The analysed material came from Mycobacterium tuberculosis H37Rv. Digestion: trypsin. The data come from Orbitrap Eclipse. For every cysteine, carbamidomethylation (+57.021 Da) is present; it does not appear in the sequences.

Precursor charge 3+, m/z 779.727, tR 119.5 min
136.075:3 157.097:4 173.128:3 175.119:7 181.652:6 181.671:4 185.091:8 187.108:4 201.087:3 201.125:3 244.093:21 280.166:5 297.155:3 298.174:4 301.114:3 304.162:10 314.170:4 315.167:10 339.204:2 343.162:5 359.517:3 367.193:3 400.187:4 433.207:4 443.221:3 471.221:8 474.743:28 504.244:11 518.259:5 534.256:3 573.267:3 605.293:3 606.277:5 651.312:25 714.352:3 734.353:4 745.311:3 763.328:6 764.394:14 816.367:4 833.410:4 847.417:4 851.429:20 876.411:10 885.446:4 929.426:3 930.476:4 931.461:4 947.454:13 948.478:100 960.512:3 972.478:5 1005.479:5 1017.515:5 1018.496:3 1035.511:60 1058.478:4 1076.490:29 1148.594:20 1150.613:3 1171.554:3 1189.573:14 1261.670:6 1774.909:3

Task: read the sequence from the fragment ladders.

Precursor neutral mass is 2336.159 Da (m/z 779.727, charge state 3+).

The y series goes from the C-terminus, and its starting value is water plus a proton (19.018):
y1 175.119: +156.101 = R
y2 304.162: +129.043 = E
y3 433.207: +129.045 = E
y4 504.244: +71.037 = A
y5 651.312: +147.068 = F
y6 764.394: +113.082 = L/I
y7 851.429: +87.035 = S
y8 948.478: +97.049 = P
y9 1035.511: +87.033 = S
y10 1148.594: +113.083 = L/I
y11 1261.670: +113.076 = L/I
From the last y ion to the intact peptide (MH+): 1075.50 = residues left unassigned

Stepping through the b ions from the N-terminus, beginning from a proton (1.007):
b? 244.093: +243.086 = possibly D + Q, or E + N, or G + W
b? 343.162: +99.069 = V
b? 400.187: +57.025 = G
b? 471.221: +71.034 = A
b? 763.328: +292.107 = possibly E + Y
b? 876.411: +113.083 = L/I
b? 947.454: +71.043 = A
b? 1076.490: +129.036 = E
b? 1189.573: +113.083 = L/I

Together the steps give {243.086}VGA{292.107}LAELLSPSLFAEER, with each open stretch written as its mass. Any L could be I.

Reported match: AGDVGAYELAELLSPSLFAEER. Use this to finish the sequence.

AGD accounts for the 243.086 gap (calc. 243.086).
YE accounts for the 292.107 gap (calc. 292.106).
Total: 2336.154 Da calculated, 2336.159 Da from the precursor.

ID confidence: 99%
Annotated peaks: 948.478: y8+; 1035.511: y9+; 1076.490: b11+; 474.743: y8++; 651.312: y5+; 244.093: b3+; 1148.594: y10+; 851.429: y7+; 1189.573: b12+; 764.394: y6+; 947.454: b10+; 504.244: y4+; 315.167: a4+; 304.162: y2+; 876.411: b9+; 471.221: b6+; 185.091: internal-SP; 175.119: y1+; 763.328: b8+; 1261.670: y11+; 280.166: internal-LSP-H2O; 518.259: y9++; 343.162: b4+; 931.461: y8-NH3+; 157.097: internal-VG; 1058.478: b11-H2O+; 298.174: internal-LSP; 400.187: b5+; 833.410: y7-H2O+; 314.170: internal-ELA; 930.476: y8-H2O+; 433.207: y3+; 1171.554: b12-H2O+; 201.125: internal-LS; 136.075: imm. Y; 201.087: internal-AE; 745.311: b8-H2O+; 173.128: internal-LS-CO